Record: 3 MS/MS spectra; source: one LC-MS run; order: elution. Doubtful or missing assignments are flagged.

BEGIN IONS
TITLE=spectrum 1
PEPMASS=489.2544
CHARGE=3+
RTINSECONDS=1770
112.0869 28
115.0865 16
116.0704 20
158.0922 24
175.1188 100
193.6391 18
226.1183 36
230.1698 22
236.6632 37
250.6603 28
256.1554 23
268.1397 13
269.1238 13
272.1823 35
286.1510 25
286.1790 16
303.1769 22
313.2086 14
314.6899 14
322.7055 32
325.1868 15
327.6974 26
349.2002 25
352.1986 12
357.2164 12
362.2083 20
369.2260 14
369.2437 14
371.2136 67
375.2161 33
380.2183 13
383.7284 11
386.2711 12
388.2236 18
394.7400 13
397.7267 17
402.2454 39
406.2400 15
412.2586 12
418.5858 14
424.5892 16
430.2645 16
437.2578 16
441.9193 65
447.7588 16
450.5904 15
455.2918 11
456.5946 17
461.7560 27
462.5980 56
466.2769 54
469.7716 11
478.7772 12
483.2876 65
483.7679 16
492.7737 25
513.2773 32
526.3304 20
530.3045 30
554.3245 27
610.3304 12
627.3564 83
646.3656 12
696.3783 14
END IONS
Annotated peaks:
imm. R-NH3 112.0869
y1-NH3 158.0922
y1 175.1188
b1^2 193.6391
int. PQ 226.1183
intact tag 230.1698
b2^2 250.6603
y2-NH3 286.1510
b3^2 286.1790
y2 303.1769
int. PQV 325.1868
b4-H2O^2 327.6974
b5-H3PO4^2 371.2136
b1 386.2711
y3 402.2454
precursor-H3PO4^3 456.5946
b2-NH3 483.2876
b7-H3PO4^2 483.7679
y4-NH3 513.2773
y4 530.3045
b3-NH3 554.3245
y5-NH3 610.3304
y5 627.3564
y6-H3PO4 696.3783
Best match: [TMT6plex]-RNATS[Phospho]PQVQR
ID confidence: leaning
Alternatives: [TMT6plex]-RNAT[Phospho]SPQVQR - doubtful
Precursor neutral mass: 1464.741 Da

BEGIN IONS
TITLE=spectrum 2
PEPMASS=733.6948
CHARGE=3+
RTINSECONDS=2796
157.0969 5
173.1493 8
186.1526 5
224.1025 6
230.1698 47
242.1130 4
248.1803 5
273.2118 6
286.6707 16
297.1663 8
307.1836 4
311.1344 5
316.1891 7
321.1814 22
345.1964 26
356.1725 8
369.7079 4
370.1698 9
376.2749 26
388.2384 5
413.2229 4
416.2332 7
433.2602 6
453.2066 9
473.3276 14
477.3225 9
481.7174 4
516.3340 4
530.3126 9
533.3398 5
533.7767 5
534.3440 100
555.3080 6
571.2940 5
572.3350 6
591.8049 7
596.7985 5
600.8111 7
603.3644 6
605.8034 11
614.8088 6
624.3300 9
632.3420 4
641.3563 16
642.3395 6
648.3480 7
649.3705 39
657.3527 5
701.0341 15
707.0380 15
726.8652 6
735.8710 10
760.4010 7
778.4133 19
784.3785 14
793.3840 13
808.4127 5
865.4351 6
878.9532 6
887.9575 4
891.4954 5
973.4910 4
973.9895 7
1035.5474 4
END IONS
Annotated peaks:
int. PSG-H2O 224.1025
intact tag 230.1698
int. PSG 242.1130
b3^2 286.6707
b4-H3PO4^2 321.1814
b1 345.1964
b5-H3PO4^2 369.7079
b4^2 370.1698
y1 376.2749
a2 388.2384
b6-H3PO4^2 413.2229
b2 416.2332
b6-H2O^2 453.2066
y2 477.3225
b7-H2O^2 481.7174
y3-H2O 516.3340
b9-H3PO4^2 533.7767
y3 534.3440
b3-NH3 555.3080
b3 572.3350
b11-H3PO4^2 605.8034
b4-H3PO4 641.3563
b13-H3PO4^2 726.8652
y5-NH3 760.4010
Best match: [TMT6plex]-DARS[Phospho]PSGPSGSLENGTK[TMT6plex] as its M+1 isotope
ID confidence: fairly confident
Precursor neutral mass: 2198.063 Da (M+1 peak)
Order taken from the database: P5-N14

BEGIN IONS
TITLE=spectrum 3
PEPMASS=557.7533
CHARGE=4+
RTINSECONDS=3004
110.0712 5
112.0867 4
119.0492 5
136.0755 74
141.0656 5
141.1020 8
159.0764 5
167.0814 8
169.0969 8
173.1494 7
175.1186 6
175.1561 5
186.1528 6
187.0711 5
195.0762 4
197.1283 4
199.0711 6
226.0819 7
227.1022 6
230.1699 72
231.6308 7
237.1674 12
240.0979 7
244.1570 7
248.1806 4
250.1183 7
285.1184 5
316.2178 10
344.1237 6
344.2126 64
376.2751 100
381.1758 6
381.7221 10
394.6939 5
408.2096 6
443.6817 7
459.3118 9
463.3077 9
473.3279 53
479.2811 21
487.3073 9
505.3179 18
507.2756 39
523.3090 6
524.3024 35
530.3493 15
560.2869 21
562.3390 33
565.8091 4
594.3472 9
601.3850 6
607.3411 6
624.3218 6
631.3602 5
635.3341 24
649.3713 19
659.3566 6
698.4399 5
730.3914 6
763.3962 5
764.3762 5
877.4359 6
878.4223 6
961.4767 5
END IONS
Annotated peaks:
imm. Y 136.0755
int. GE-CO 159.0764
int. GE 187.0711
intact tag 230.1699
y2-H2O^2 244.1570
a1 316.2178
b1 344.2126
y1 376.2751
a2 479.2811
y2-H2O 487.3073
y2 505.3179
b2 507.2756
y3 562.3390
a3 607.3411
y4-H2O 631.3602
b3 635.3341
y4 649.3713
b4 763.3962
b5 877.4359
y7-H3PO4 961.4767
Best match: [TMT6plex]-NYQQNYQNS[Phospho]ESGEK[TMT6plex] as its M+1 isotope
ID confidence: tentative
Alternatives: [TMT6plex]-NYQQNY[Phospho]QNSESGEK[TMT6plex] as its M+1 isotope - doubtful; [TMT6plex]-NYQQN[Deamidated]Y[Phospho]QNSESGEK[TMT6plex] - doubtful
Precursor neutral mass: 2226.984 Da (M+1 peak)

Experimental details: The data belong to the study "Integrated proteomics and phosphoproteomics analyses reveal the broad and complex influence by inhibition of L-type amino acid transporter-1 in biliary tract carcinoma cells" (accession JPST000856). Sample from Homo sapiens. Cells treated with JPH203 for 1 day; proteins digested, TMT-labelled, phosphopeptides enriched by immobilized metal affinity chromatography (IMAC) or whole proteome analysed; fractionated; LC-MS/MS on Q Exactive with MS2-based TMT quantitation. Recorded for this sample: strain: HuCCT1; material: biliary tract cancer cells; extract: IMAC phosphopeptide enrichment. The peptides come from proteins digested with trypsin. Data acquired on Q Exactive.